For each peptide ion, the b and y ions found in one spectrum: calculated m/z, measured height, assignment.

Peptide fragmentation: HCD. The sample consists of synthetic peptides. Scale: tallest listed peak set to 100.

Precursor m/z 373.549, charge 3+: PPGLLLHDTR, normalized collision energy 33
175.119 23 y1+
264.630 21 y4++
276.167 100 y2+
321.172 5 y5++
365.218 13 b4+
377.714 6 y6++
391.194 21 y3+
434.256 5 y7++
462.767 11 y8++
478.302 10 b5+
511.293 9 y9++
528.253 36 y4+
591.386 4 b6+
641.337 36 y5+
754.421 23 y6+
867.505 6 y7+
924.526 21 y8+

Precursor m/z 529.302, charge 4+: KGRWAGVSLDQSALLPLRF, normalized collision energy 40
166.086 56 y1+
186.124 3 b2+
266.666 16 y4++
322.187 7 y2+
323.208 2 y5++
328.685 1 b6++
342.225 2 b3+
378.219 6 b7++
421.735 14 b8++
435.271 9 y3+
478.277 16 b9++
528.295 1 b15+++
532.324 100 y4+
535.791 38 b10++
599.341 4 b5+
599.820 11 b11++
643.336 9 b12++
645.408 28 y5+
656.363 7 b6+
678.855 8 b13++
755.431 8 b7+
758.492 31 y6+
829.529 7 y7+
842.463 4 b8+
916.561 4 y8+
955.547 4 b9+
1070.574 6 b10+

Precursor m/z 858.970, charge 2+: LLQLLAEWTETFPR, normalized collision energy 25
175.119 2 y1+
227.175 12 b2+
272.172 33 y2+
355.234 64 b3+
419.240 21 y3+
468.318 48 b4+
520.288 14 y4+
581.402 34 b5+
625.314 1 y10++
649.330 22 y5+
652.439 21 b6+
681.856 1 y11++
745.886 15 y12++
750.378 33 y6+
781.482 17 b7+
802.428 2 y13++
936.457 52 y7+
967.561 9 b8+
1065.500 55 y8+
1068.609 5 b9+
1136.537 100 y9+
1197.651 2 b10+
1249.621 42 y10+
1298.699 3 b11+
1362.705 19 y11+
1490.764 3 y12+

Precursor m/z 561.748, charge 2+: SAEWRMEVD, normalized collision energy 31
134.045 29 y1+
159.076 63 b2+
233.113 26 y2+
288.119 14 b3+
315.653 1 b5++
445.695 13 b7++
495.229 1 b8++
630.299 14 b5+
649.297 20 y5+
761.340 11 b6+
835.377 68 y6+
890.383 100 b7+
964.419 70 y7+
989.451 12 b8+
1035.456 4 y8+

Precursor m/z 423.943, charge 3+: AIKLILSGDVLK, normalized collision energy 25
147.113 7 y1+
185.128 7 b2+
260.197 9 y2+
266.160 1 y5++
270.199 2 b5++
309.676 11 y6++
313.223 4 b3+
326.741 1 b6++
359.265 7 y3+
366.219 5 y7++
370.257 1 b7++
426.307 23 b4+
456.282 1 b9++
474.292 7 y4+
531.314 33 y5+
539.392 59 b5+
543.350 21 y10++
599.892 3 y11++
618.346 100 y6+
652.476 7 b6+
731.430 15 y7+
739.508 1 b7+
796.529 1 b8+
844.514 4 y8+
911.556 1 b9+
957.598 3 y9+

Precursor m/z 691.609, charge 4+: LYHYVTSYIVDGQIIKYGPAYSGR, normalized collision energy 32
175.119 28 y1+
289.142 10 b4++
319.172 12 y3+
325.666 11 y6++
414.214 61 b3+
482.236 23 y4+
499.756 26 y9++
553.273 20 y5+
556.298 14 y10++
577.277 31 b4+
650.326 39 y6+
676.345 22 b5+
705.370 23 b18+++
705.380 23 y13++
707.347 77 y7+
762.894 38 y14++
777.393 13 b6+
812.428 44 y15++
864.425 20 b7+
868.970 11 y16++
870.410 100 y8+
998.505 65 y9+
1027.488 26 b8+
1111.589 44 y10+
1140.572 13 b9+

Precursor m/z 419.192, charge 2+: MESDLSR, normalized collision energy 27
175.119 4 y1+
261.090 23 b2+
262.151 5 y2+
289.151 1 y5++
348.122 2 b3+
353.672 1 y6++
375.235 17 y3+
463.149 1 b4+
490.262 8 y4+
577.294 100 y5+
706.337 54 y6+

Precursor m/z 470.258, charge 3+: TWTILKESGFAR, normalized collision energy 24
175.119 1 y1+
225.627 1 y4++
246.156 1 y2+
269.143 1 y5++
288.134 21 b2+
333.664 1 y6++
372.226 1 b6++
389.182 2 b3+
393.224 1 y3+
397.711 6 y7++
436.747 1 b7++
450.246 4 y4+
454.253 16 y8++
502.266 1 b4+
510.795 10 y9++
537.278 7 y5+
561.319 100 y10++
582.308 1 b10++
615.350 1 b5+
654.359 5 y11++
666.321 9 y6+
794.416 5 y7+
872.488 1 b7+
907.500 5 y8+
1020.584 1 y9+